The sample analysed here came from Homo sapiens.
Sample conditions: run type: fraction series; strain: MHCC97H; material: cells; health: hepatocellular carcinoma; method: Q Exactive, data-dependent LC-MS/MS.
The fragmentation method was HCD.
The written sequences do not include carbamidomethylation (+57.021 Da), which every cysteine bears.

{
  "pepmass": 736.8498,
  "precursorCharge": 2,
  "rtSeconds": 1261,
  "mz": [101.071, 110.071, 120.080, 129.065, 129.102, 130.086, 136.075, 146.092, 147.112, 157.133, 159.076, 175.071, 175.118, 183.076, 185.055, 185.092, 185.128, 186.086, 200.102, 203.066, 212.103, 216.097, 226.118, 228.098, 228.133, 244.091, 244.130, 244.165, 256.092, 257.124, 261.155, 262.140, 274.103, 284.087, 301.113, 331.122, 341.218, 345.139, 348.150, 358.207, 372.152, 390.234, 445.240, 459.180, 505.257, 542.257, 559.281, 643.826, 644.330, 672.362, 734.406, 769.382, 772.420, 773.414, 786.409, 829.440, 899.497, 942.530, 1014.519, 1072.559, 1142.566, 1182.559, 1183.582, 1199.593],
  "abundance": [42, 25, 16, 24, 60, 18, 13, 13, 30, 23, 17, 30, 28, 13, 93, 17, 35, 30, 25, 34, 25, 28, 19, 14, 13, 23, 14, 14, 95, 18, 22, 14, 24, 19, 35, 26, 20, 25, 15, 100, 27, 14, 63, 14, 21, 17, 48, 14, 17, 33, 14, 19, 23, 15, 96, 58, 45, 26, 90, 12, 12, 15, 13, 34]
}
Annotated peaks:
147.112,y1
261.155,y2
358.207,y3
445.240,y4
559.281,y5
672.362,y6
786.409,y7
899.497,y8
1014.519,y9
1142.566,y10
1199.593,y11
203.066,b2
274.103,b3
331.122,b4
459.180,b5
129.102,y1-H2O
130.086,y1-NH3
244.130,y2-NH3
542.257,y5-NH3
769.382,y7-NH3
1182.559,y11-NH3
185.055,b2-H2O
256.092,b3-H2O
175.071,a2
129.065,internal AG
159.076,internal SA
185.092,internal SP
186.086,internal GQ
212.103,internal PN
216.097,internal SAG
228.133,internal IN
244.091,internal QD
257.124,internal AGQ
301.113,internal GQD
341.218,internal INL
372.152,internal AGQD
101.071,Q immonium
Candidate sequences:
- DSAGQDINLNSPNK	99%
Modifications: none
Calculated monoisotopic mass: 1471.6903 Da
Backbone bonds with an ion: 12 of 13
Protein: Tumor protein D54 (TPD52L2, O43399)
Organism: Homo sapiens
Precursor neutral mass: 1471.685 Da
Residues the ladder does not order: D1-S2